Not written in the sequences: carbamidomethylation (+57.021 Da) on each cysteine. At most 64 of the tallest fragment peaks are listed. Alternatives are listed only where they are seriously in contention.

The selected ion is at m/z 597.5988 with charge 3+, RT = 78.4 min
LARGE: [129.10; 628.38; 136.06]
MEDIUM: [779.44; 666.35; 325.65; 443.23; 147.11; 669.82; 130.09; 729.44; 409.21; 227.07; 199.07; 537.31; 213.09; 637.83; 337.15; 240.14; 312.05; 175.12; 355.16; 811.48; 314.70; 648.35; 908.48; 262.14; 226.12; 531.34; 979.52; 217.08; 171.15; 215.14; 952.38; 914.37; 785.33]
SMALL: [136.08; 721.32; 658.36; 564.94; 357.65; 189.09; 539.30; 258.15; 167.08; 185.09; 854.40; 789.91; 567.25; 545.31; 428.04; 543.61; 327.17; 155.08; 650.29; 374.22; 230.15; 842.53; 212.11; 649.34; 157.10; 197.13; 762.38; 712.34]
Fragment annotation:
* 147.11 = y1 +K
* 262.14 = y2 +D
* 409.21 = y3 +F
* 537.31 = y4 +K
* 666.35 = y5 +E
* 779.44 = y6 +I
* 908.48 = y7 +E
* 979.52 = y8 +A
* 129.10 = y1-H2O
* 130.09 = y1-NH3
* 648.35 = y5-H2O
* 227.07 = b2-H3PO4
* 355.16 = b3-H3PO4
ID: [Acetyl]-S[Phospho]DKLDMAEIEKFDK [strong]
PTMs: acetylation on the N-terminus and phosphorylation on S1 | Theoretical neutral mass: 1789.7845 Da | Error: -5.6 ppm | Bonds covered: 8 of 13 | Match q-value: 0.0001 | Species: Rattus norvegicus

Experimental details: Species in the dataset: Macaca mulatta and Rattus norvegicus. Heat-stable (boiled, high salt, beta-mercaptoethanol) brain lysate; DTT or TCEP reduction, iodoacetamide alkylation, trypsin digestion, C18 desalting; total or TiO2-enriched phosphopeptides; nanoAcquity C18 140 min gradient, Q Exactive Plus, top-20 DDA HCD. The sample was digested using trypsin.